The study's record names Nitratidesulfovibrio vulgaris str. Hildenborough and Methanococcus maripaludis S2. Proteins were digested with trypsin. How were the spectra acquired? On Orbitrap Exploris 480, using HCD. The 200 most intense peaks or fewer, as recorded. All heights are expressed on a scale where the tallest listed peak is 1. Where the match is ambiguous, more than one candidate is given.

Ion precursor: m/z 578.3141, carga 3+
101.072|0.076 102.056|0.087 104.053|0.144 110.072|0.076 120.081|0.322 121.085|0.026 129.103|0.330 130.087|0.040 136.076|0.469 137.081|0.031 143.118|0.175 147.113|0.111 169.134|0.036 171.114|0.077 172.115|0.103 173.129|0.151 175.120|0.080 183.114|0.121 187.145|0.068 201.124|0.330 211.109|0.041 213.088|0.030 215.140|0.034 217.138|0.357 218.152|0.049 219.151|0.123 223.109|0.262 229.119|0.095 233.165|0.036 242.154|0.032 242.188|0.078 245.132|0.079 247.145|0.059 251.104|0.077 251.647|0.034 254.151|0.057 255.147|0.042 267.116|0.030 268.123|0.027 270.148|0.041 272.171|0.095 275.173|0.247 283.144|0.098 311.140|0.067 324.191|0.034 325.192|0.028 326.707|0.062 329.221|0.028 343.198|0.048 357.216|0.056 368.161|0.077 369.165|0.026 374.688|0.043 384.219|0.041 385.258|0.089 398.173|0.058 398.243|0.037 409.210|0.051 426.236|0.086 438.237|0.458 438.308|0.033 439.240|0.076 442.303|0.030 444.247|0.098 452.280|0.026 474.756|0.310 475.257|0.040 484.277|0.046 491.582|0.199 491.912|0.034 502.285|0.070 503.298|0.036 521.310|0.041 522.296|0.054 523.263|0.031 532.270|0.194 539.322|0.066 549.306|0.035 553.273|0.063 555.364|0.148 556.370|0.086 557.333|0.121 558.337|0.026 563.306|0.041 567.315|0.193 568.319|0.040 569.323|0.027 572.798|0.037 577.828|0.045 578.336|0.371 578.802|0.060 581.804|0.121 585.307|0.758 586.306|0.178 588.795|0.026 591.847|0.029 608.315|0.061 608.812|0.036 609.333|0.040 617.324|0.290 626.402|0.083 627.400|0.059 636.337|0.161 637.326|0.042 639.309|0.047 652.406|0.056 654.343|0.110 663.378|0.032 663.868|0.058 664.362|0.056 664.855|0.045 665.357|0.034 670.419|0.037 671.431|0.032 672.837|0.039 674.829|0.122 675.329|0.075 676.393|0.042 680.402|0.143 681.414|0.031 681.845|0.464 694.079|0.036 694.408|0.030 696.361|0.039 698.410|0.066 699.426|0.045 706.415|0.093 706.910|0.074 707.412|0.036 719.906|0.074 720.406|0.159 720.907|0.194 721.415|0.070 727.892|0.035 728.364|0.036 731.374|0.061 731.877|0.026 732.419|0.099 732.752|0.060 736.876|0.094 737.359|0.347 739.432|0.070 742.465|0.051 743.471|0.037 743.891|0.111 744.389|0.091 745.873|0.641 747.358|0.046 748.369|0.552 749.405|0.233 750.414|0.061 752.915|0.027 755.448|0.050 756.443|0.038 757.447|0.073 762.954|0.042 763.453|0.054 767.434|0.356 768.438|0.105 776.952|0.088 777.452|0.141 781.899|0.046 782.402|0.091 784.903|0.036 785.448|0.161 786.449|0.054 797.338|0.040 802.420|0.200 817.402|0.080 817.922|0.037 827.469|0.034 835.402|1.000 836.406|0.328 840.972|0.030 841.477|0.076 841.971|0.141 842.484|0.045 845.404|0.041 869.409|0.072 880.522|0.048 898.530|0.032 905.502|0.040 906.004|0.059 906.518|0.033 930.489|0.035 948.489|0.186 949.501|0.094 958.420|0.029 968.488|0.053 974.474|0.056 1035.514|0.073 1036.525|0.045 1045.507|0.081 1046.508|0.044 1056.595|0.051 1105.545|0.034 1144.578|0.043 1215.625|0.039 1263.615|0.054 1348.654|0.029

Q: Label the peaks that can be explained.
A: 147.113 is y1 +K; 218.152 is y2 +A; 275.173 is y3 +G; 438.237 is y4 +Y; 585.307 is y5 +F; 748.369 is y6 +Y; 374.688 is y6^2+; 835.402 is y7 +S; 948.489 is y8 +L; 1035.514 is y9 +S; 1263.615 is y11 +DI; 696.361 is y12^2+ +K; 752.915 is y13^2+ +L; 229.119 is b2 +EV; 698.410 is b6; 785.448 is b7 +S; 898.530 is b8 +L; 129.103 is y1-H2O; 130.087 is y1-NH3; 817.402 is y7-H2O; 930.489 is y8-H2O; 211.109 is b2-H2O; 324.191 is b3-H2O; 567.315 is b5-H2O; 680.402 is b6-H2O; 767.434 is b7-H2O; 384.219 is b7-H2O^2+; 880.522 is b8-H2O; 484.277 is b9-H2O^2+; 784.903 is b14-H2O^2+; 102.056 is a1; 201.124 is a2; 670.419 is a6; 757.447 is a7; 357.216 is LKD internal; 368.161 is FYG internal; 398.173 is SYF internal; 444.247 is KDIS internal; 120.081 is imm. F; 136.076 is imm. Y; 121.085 is imm. F iso1; 137.081 is imm. Y iso1; 369.165 is FYG internal iso1; 439.240 is y4 iso1; 568.319 is b5-H2O iso1; 569.323 is b5-H2O iso2; 586.306 is y5 iso1; 768.438 is b7-H2O iso1; 786.449 is b7 iso1; 836.406 is y7 iso1; 949.501 is y8 iso1; 1036.525 is y9 iso1

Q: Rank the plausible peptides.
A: EVLKDISLSYFYGAK
Estimated confidence: confident, 99%
Probable second peptide in the scan: IDGRDTTTVRPILIEAGILPR, 4+, precursor 577.34. Ions: 175.120 is y1; 272.171 is y2; 385.258 is y3; 555.364 is y5; 626.402 is y6; 755.448 is y7